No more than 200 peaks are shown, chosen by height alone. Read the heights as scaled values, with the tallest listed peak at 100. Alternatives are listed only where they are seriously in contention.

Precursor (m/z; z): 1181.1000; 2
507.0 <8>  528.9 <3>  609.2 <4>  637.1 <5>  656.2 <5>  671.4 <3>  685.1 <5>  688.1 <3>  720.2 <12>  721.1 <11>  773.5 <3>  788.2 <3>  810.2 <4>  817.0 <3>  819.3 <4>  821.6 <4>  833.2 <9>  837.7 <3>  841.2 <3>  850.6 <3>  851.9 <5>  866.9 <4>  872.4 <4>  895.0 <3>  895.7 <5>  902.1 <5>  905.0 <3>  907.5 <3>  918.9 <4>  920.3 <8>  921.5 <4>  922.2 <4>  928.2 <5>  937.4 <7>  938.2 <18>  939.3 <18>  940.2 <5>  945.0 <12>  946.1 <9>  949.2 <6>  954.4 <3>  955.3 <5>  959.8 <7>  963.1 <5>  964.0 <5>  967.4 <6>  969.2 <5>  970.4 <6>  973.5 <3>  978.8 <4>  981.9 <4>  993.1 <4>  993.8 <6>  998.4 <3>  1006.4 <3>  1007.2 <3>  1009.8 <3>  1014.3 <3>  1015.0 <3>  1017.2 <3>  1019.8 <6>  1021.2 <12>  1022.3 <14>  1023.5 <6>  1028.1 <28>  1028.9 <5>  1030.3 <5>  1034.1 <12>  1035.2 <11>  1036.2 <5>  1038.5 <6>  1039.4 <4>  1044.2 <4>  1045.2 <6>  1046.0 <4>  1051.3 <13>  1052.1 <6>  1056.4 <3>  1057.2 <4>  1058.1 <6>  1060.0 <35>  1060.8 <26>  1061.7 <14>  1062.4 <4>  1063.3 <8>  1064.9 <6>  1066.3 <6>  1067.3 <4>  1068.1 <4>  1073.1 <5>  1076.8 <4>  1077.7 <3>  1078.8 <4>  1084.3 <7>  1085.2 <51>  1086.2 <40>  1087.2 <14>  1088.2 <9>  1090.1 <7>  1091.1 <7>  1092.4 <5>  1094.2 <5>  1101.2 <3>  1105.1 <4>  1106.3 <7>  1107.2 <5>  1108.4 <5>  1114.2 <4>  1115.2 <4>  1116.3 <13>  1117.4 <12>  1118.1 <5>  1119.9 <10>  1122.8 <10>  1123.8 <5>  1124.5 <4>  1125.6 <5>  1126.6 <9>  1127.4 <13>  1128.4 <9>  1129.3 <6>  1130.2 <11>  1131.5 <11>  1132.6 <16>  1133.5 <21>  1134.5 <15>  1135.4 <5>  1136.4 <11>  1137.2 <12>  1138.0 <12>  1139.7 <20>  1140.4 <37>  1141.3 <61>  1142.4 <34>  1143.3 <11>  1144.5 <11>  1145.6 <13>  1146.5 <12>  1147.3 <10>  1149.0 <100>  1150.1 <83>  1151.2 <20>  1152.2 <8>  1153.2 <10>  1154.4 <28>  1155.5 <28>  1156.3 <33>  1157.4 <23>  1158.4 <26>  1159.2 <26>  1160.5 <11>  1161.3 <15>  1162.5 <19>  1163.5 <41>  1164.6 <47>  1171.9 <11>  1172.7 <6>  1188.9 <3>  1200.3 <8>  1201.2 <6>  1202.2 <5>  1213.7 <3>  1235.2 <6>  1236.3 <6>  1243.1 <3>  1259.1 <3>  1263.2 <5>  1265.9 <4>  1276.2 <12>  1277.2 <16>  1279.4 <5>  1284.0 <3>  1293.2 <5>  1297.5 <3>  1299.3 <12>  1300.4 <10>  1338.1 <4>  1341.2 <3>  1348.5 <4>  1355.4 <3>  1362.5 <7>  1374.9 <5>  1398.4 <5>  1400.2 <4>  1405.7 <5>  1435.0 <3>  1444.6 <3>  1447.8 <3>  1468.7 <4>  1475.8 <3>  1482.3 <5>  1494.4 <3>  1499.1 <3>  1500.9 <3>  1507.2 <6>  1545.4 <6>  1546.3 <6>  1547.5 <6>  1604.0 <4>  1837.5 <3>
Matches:
1) ELPNAYQFVVDM[Oxidation]PGVRPGEVK (prob. 90%)
Mods: oxidation on M12; Formula: C106H165N27O32S; Bond coverage: 2 of 20; Precursor neutral mass: 2360.185 Da; Order not shown by the fragments: E1-L2, P3-D11, M12-K21
Annotation: 671.4 is b6-17; 1060.0 is y19^2+; 1085.2 is y10; 1086.2 is y10 isotope; 1144.5 is b10-17; 1405.7 is b12-18

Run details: The proteins underwent trypsin digestion. Frag. method: CID. The fragment scans are low resolution (about ±0.5 m/z).